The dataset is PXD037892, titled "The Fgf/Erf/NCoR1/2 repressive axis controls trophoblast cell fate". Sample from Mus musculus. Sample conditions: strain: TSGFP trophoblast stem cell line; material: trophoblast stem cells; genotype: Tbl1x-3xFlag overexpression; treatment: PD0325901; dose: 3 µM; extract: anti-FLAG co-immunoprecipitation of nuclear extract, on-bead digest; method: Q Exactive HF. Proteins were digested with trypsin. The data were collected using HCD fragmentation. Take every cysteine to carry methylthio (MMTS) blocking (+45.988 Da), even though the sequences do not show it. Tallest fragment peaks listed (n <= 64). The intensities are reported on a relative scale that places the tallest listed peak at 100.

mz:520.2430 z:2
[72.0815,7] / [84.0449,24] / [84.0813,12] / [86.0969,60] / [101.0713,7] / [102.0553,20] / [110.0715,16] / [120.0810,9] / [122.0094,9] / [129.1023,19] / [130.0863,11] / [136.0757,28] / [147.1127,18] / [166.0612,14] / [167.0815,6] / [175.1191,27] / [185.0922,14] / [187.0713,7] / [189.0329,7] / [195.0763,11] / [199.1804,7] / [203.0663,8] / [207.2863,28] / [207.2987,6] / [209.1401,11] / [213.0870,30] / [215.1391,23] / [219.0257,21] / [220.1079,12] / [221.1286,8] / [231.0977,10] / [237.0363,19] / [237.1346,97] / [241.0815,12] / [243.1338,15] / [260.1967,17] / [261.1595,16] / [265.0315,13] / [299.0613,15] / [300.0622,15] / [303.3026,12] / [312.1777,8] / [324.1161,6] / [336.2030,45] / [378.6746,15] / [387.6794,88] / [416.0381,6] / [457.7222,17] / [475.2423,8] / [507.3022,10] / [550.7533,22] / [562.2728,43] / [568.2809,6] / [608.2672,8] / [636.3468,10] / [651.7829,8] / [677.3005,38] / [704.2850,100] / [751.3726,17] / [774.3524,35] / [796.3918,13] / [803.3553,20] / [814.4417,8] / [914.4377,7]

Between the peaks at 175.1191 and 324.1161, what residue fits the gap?
For a gap of 148.9970, the match is cysteine (C) with methylthio (MMTS) blocking, with residue mass 148.9969.

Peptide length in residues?
Residue count: 9.

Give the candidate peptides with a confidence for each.
VHVPGPECR (0.95)

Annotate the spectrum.
imm V 72.0815; imm E-H2O 84.0449; imm E 102.0553; imm H 110.0715; y1 175.1191; a2 209.1401; b2 237.1346; y2 324.1161; b3 336.2030; y6 704.2850; y7 803.3553
Further peaks fit a co-eluting peptide: EESDGEYDEFGRK (3+), giving y1 147.1127; y4 507.3022; y5 636.3468; y6 751.3726; y7 914.4377